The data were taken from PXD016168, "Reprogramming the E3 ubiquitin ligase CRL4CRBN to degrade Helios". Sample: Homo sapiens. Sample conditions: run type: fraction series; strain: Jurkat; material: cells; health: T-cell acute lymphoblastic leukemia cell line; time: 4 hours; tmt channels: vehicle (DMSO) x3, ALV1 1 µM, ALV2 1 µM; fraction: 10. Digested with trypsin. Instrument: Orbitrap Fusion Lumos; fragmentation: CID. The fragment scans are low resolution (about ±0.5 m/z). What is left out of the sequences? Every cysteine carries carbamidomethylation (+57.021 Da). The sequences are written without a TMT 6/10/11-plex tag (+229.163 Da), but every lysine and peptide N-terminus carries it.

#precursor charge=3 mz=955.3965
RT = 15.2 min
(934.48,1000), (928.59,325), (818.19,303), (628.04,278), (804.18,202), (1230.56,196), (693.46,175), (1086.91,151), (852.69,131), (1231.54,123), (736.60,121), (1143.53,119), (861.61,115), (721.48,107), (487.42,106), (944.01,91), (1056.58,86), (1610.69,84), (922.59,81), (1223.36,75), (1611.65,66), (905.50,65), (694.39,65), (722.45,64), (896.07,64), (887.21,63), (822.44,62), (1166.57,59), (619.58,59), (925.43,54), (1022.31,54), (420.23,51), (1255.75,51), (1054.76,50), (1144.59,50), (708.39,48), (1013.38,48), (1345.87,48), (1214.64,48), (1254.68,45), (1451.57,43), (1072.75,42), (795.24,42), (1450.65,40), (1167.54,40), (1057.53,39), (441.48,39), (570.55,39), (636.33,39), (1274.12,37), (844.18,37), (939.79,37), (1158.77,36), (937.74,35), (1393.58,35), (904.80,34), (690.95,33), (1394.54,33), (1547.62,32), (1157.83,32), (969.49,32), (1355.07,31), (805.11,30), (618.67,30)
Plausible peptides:
1. GLSPHCNGSDCGYSSSM(+15.99)EGSETGSR (prob. 0.99)
Molecular formula: C108[13C]4H175N34[15N]O47S3; Theoretical neutral mass: 2863.1646 Da; Precursor mass error: +1.1 ppm; Protein: Gametogenetin-binding protein 2 (GGNBP2, Q9H3C7); Precursor neutral mass: 2863.168 Da; Residues the ladder does not order: G1-S3, P4-H5, N7-S9, T22-R25
Peak identities: {"y4": 420.23, "b6²⁺": 441.48, "b3": 487.42, "b9²⁺": 570.55, "b10²⁺": 628.04, "y6": 636.33, "y7 or a5": 693.46, "b5": 721.48, "b5+i": 722.45, "b12²⁺": 736.60, "b13²⁺": 818.19, "y8": 822.44, "b14-H2O²⁺": 852.69, "b14²⁺": 861.61, "y9": 969.49, "y10": 1056.58, "y10+i": 1057.53, "b18²⁺": 1086.91, "y11": 1143.53, "y11+i": 1144.59, "b20²⁺": 1158.77, "y12": 1230.56, "y12+i": 1231.54, "b10": 1254.68, "y13": 1393.58, "y13+i": 1394.54, "y14": 1450.65, "y14+i": 1451.57, "y15": 1610.69, "y15+i": 1611.65}